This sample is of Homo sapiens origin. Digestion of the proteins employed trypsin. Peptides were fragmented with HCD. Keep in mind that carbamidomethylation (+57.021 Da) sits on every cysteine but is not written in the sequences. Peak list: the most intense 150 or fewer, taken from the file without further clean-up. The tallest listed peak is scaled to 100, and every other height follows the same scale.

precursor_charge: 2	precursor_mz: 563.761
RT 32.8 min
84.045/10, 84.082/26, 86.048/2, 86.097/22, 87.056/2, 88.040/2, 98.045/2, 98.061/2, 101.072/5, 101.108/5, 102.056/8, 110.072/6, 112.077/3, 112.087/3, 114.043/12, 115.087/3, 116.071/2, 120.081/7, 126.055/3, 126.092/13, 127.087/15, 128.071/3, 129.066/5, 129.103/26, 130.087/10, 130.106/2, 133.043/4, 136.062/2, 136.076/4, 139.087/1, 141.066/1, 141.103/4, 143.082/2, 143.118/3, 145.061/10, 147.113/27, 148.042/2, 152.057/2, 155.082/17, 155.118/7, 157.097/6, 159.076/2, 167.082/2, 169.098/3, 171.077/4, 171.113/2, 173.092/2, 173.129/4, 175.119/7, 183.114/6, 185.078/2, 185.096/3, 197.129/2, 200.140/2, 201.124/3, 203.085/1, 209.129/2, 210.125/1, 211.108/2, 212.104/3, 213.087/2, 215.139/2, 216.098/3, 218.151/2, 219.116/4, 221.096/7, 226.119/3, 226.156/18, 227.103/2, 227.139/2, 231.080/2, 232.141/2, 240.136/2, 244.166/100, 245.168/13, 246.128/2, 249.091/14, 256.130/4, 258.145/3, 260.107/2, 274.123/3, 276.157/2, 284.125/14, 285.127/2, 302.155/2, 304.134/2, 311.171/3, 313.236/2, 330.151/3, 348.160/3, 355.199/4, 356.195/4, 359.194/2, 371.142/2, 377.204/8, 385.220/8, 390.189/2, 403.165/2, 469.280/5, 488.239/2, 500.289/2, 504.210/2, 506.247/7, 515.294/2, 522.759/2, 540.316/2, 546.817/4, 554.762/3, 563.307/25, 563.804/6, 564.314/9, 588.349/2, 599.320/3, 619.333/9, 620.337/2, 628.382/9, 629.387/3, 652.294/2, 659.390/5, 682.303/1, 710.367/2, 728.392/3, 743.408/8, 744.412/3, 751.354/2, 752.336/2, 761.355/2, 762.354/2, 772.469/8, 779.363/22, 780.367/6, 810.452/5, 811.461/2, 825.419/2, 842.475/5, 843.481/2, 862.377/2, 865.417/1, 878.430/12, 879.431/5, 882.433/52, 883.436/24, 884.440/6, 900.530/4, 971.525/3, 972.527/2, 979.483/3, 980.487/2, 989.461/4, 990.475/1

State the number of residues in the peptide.
A total of 9 residues.

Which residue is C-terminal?
It is lysine (K).

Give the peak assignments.
147.11 (y1 +K), 276.16 (y2 +E), 377.20 (y3 +T), 506.25 (y4 +E), 619.33 (y5 +L), 779.36 (y6 +C), 390.19 (y6++), 878.43 (y7 +V), 979.48 (y8 +T), 249.09 (b2 +M[+15.9949]T), 348.16 (b3 +V), 129.10 (y1-H2O), 130.09 (y1-NH3), 258.15 (y2-H2O), 359.19 (y3-H2O), 488.24 (y4-H2O), 761.36 (y6-H2O), 231.08 (b2-H2O), 330.15 (b3-H2O), 221.10 (a2), 554.76 (parent-H2O++), 403.17 (internal-CLE), 504.21 (internal-CLET), 84.05 (imm E-H2O), 84.08 (imm K-NH3), 86.10 (imm L/I), 101.11 (imm K), 102.06 (imm E), 133.04 (imm C(cam)), 130.11 (y1-H2O iso1), 620.34 (y5 iso1), 780.37 (y6 iso1), 879.43 (y7 iso1), 980.49 (y8 iso1)

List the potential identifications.
M[+15.9949]TVCLETEK
Confidence: 0.99
Competing matches: none close
Another precursor seems to contribute: GPEVDIRDPK (2+), giving 155.08 (b2), 244.17 (y2), 284.13 (b3), 515.29 (y4), 628.38 (y5), 743.41 (y6), 842.48 (y7), 882.43 (b8), 971.53 (y8)